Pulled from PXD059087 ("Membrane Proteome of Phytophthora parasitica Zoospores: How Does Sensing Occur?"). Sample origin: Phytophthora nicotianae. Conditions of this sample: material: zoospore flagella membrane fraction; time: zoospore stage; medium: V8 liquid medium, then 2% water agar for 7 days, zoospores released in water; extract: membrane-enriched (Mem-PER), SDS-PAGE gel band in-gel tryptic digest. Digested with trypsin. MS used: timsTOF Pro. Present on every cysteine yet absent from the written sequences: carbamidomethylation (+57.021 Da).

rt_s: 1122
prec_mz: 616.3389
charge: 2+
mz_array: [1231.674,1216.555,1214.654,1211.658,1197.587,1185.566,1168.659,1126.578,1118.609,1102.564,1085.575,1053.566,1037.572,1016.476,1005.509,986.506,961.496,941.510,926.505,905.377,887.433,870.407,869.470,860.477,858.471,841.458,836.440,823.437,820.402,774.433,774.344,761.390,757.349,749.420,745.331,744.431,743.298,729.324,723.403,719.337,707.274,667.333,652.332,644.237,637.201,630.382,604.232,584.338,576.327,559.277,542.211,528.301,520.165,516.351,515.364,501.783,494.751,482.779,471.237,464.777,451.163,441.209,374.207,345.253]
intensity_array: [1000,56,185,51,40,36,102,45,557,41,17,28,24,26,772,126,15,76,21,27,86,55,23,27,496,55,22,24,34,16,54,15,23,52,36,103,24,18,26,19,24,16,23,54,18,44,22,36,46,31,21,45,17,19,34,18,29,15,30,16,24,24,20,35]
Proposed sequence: ILM[Oxidation]NNDGIVVK (very strong, 99%)
Mods: oxidation on M3
Error: -0.8 ppm
Explained intensity: 71%
Cleavages seen: 10 of 10
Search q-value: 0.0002
Cleavage: one end was not made by the enzyme
Order taken from the database: none
Peak annotations: {"y3": 345.253, "y5": 515.364, "y6": 630.382, "y7": 744.431, "y8": 858.471, "y9": 1005.509, "y10": 1118.609, "b3": 374.207, "b7": 774.344, "b8": 887.433, "b9": 986.506, "b10": 1085.575, "y8-17": 841.458, "y9-64": 941.510, "y9-17(2+)": 494.751, "b4-17": 471.237, "b8-64": 823.437, "b8-17": 870.407, "parent": 1231.674}